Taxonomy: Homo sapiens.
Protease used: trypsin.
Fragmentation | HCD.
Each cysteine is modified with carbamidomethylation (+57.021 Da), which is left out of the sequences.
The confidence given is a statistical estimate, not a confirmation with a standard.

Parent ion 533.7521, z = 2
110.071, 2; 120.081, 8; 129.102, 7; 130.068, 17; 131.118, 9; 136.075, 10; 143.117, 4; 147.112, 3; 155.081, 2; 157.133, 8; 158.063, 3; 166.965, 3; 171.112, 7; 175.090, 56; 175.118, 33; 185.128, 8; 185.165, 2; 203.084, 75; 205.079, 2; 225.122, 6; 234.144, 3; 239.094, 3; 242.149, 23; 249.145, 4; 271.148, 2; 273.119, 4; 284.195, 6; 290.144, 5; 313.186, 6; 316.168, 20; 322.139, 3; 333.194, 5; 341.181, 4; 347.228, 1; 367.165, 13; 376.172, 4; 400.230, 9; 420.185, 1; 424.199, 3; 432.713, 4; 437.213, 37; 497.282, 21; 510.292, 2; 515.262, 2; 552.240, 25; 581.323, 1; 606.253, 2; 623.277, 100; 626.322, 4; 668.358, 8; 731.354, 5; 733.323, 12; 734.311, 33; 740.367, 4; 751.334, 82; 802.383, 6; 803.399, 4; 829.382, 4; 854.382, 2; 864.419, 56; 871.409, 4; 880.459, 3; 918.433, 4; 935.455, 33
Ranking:
1. MALQADFDR [secure]
Modifications: none
Precursor mass error: -1.6 ppm
Share of listed intensity explained: 78%
From protein: Acyl-CoA-binding domain-containing protein 7 (ACBD7, Q8N6N7)
Species: Homo sapiens
Marked peaks:
110.071, 2 none; 120.081, 8 Imm-F; 129.102, 7 none; 130.068, 17 none; 131.118, 9 none; 136.075, 10 none; 143.117, 4 none; 147.112, 3 none; 155.081, 2 none; 157.133, 8 int. AL-CO; 158.063, 3 none; 166.965, 3 none; 171.112, 7 none; 175.090, 56 a2; 175.118, 33 y1; 185.128, 8 int. AL; 185.165, 2 none; 203.084, 75 b2; 205.079, 2 none; 225.122, 6 none; 234.144, 3 none; 239.094, 3 none; 242.149, 23 int. LQ; 249.145, 4 none; 271.148, 2 none; 273.119, 4 y2-NH3; 284.195, 6 none; 290.144, 5 y2; 313.186, 6 int. ALQ; 316.168, 20 b3; 322.139, 3 none; 333.194, 5 none; 341.181, 4 none; 347.228, 1 none; 367.165, 13 y6-H2O²⁺; 376.172, 4 y6²⁺; 400.230, 9 none; 420.185, 1 y3-NH3; 424.199, 3 y7-NH3²⁺; 432.713, 4 y7²⁺; 437.213, 37 y3; 497.282, 21 none; 510.292, 2 none; 515.262, 2 b5; 552.240, 25 y4; 581.323, 1 none; 606.253, 2 y5-NH3; 623.277, 100 y5; 626.322, 4 none; 668.358, 8 none; 731.354, 5 none; 733.323, 12 y6-H2O; 734.311, 33 y6-NH3; 740.367, 4 none; 751.334, 82 y6; 802.383, 6 none; 803.399, 4 none; 829.382, 4 none; 854.382, 2 none; 864.419, 56 y7; 871.409, 4 none; 880.459, 3 none; 918.433, 4 y8-NH3; 935.455, 33 y8